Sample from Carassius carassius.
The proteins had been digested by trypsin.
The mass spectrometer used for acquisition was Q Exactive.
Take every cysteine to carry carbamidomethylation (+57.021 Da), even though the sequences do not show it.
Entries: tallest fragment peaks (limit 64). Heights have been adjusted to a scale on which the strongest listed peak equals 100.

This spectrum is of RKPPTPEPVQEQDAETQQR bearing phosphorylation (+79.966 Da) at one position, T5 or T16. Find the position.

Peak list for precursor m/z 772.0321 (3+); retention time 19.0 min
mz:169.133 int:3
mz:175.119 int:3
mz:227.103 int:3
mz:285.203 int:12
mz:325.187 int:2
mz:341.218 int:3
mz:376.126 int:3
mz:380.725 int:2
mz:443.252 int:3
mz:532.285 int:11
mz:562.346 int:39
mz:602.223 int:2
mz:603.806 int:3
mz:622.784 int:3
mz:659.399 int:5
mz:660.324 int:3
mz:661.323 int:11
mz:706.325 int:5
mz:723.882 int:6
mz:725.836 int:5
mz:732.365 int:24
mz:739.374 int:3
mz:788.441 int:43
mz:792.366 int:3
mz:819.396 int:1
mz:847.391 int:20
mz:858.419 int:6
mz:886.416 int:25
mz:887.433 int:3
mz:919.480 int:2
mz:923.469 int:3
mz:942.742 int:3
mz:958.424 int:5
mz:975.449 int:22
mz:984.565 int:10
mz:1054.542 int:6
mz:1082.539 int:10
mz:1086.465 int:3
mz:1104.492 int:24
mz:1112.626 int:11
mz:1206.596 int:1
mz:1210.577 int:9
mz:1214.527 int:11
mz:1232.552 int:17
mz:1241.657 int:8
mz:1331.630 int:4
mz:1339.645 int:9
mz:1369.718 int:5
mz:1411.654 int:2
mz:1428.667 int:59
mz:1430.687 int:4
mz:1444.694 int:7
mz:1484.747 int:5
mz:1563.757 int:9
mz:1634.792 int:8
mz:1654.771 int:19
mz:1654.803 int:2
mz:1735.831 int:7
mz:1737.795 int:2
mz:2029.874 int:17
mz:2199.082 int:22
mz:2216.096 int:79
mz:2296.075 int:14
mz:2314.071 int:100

The evidence from b7 at 886.416, y9 at 1104.492 and y12 at 1428.667 fits T5 and not T16. The modification resides on T5; written in full, RKPPT(+79.97)PEPVQEQDAETQQR.

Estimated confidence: 99%
Fragment annotation:
2314.071: precursor
1428.667: y12
788.441: b7-H3PO4
562.346: b5-H3PO4
886.416: b7
1104.492: y9
732.365: y6
975.449: y8
847.391: y7
1654.771: y14
2029.874: y17
1232.552: y10
285.203: b2
1214.527: y10-H2O
661.323: y5
532.285: y4
1112.626: b10-H3PO4
1082.539: b9
984.565: b9-H3PO4
1339.645: b11
1241.657: b11-H3PO4
1054.542: a9
858.419: a7
958.424: y8-NH3
1484.747: b13-H3PO4
725.836: b12-NH3^2
706.325: y12-NH3^2
659.399: b6-H3PO4
1369.718: b12-H3PO4
1331.630: y11
227.103: internal PE
739.374: precursor-H3PO4^3
175.119: y1
376.126: internal PPT(+79.97)
660.324: b5
443.252: b8-H3PO4^2
1737.795: y15-H3PO4
325.187: internal PVQ
602.223: internal PPT(+79.97)PE
1411.654: y12-NH3